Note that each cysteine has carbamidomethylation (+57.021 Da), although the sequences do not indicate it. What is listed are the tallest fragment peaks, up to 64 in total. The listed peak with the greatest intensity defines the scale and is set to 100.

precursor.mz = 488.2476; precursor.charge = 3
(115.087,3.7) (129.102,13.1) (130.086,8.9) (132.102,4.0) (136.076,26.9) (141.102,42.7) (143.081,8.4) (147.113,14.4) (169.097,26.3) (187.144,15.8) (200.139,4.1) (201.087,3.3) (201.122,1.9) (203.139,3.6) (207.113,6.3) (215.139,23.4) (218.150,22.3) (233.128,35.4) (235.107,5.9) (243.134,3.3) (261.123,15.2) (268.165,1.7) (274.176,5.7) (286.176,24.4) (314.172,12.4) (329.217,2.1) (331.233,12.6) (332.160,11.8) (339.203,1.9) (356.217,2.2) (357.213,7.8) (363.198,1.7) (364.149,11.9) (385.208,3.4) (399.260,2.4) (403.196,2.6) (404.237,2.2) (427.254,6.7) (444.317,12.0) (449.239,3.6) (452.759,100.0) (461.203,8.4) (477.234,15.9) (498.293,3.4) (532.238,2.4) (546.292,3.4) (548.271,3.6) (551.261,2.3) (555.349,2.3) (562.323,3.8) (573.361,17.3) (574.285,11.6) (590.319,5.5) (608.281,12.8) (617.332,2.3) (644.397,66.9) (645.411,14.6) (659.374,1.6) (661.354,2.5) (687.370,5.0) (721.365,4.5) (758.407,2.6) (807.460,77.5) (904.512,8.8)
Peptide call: ISVENQALGGMSTR
Confidence: very likely, 90%
PTMs: none
Formula: C59H103N19O22S
Theoretical neutral mass: 1461.7246 Da
Intensity explained: 3%
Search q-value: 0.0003
Protein: Lipolytic enzyme, G-D-S-L family (PBR_1745, D8DYC4)
Protein's organism: Segatella baroniae
Assignments: 201.122 b2; 363.198 y3; 551.261 y5; 608.281 y6; 721.365 y7
Likely also present: APYAELIAK, 2+, precursor 488.28. Ions: 147.113 y1; 169.097 b2; 218.150 y2; 331.233 y3; 332.160 b3; 403.196 b4; 444.317 y4; 532.238 b5; 573.361 y5; 644.397 y6; 758.407 b7; 807.460 y7; 904.512 y8

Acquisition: Sample organism: Segatella baroniae B14. Proteolytic enzyme: trypsin. Instrument and fragmentation method: Q Exactive HF, HCD.